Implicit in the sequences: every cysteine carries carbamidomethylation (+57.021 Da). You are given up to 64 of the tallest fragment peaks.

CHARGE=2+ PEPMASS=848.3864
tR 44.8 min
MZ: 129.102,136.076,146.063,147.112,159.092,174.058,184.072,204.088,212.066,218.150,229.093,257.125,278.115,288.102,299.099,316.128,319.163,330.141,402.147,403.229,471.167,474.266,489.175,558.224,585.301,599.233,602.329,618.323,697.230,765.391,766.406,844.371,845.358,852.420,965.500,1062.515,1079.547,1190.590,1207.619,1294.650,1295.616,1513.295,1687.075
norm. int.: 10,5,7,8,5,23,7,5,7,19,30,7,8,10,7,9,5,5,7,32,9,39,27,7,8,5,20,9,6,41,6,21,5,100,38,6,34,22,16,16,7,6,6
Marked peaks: [(147.112, "y1 +K"), (218.150, "y2 +A"), (403.229, "y4 +GQ"), (474.266, "y5 +A"), (602.329, "y6 +Q"), (765.391, "y7 +Y"), (852.420, "y8 +S"), (965.500, "y9 +I"), (1079.547, "y10 +N"), (1207.619, "y11 +Q"), (1294.650, "y12 +S"), (174.058, "b1 +[+42.0106]-M"), (288.102, "b2 +N"), (402.147, "b3 +N"), (489.175, "b4 +S"), (844.371, "b7 +QNI"), (129.102, "y1-H2O"), (585.301, "y6-NH3"), (1062.515, "y10-NH3"), (1190.590, "y11-NH3"), (471.167, "b4-H2O"), (599.233, "b5-H2O"), (146.063, "a1"), (229.093, "int. NN"), (257.125, "int. QAG"), (316.128, "int. NNS"), (330.141, "int. NSQ"), (136.076, "immonium Y")]
Peptide call: [+42.0106]-MNNSQNISYQAGQAK
How sure: likely, 65%
Runners-up: [+42.0106]-MNNSQNLSYQAGQAK - long shot, 25%
Mass alone cannot separate the I and L versions.

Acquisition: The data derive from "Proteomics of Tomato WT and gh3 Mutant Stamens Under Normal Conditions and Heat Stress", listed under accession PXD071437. The analysed material came from Solanum lycopersicum. Sample details: strain: Micro-Tom; material: stamens from 10 mm floral buds. Enzyme used for proteolysis: trypsin. Tandem mass spectra were obtained on Q Exactive.